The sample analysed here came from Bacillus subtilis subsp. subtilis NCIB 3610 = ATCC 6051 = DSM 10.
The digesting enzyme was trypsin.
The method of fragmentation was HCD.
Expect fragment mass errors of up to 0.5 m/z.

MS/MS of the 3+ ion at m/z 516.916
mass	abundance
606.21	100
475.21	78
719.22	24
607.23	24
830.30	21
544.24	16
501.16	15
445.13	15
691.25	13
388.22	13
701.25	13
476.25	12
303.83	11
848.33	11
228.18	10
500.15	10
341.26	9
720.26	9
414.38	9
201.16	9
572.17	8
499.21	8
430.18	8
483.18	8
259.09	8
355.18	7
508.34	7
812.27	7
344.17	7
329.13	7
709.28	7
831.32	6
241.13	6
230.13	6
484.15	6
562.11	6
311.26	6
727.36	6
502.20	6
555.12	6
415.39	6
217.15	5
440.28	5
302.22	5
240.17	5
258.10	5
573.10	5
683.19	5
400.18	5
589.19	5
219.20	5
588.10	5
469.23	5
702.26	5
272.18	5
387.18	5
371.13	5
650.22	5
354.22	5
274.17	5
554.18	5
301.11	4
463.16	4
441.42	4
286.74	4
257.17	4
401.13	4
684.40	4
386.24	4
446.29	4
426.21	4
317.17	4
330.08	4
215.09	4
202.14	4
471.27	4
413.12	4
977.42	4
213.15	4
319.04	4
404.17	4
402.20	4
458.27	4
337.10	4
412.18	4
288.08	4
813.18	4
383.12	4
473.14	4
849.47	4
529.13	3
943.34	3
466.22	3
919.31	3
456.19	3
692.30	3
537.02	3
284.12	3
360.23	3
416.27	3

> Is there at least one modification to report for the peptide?
No, there is none to report.

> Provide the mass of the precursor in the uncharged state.
Neutral mass: 1547.726 Da; formula: (m/z − 1.00728) × 3.

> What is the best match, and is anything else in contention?
TAEQAAEEIMSNVR
Confidence: confident, 99%

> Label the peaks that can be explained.
606.21  y5
475.21  y4
719.22  y6
607.23  y5 iso1
830.30  b8
544.24  a6
501.16  b5
388.22  y3
701.25  b7
476.25  y4 iso1
303.83  y5 2+
848.33  y7
720.26  y6 iso1
572.17  b6
430.18  b4
483.18  b5-H2O
502.20  b5 iso1
554.18  b6-H2O
977.42  y8
849.47  y7 iso1
943.34  b9

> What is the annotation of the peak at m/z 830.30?
The peak at m/z 830.30 is the ion b8, which here means the first 8 residues (TAEQAAEE), charge 1+.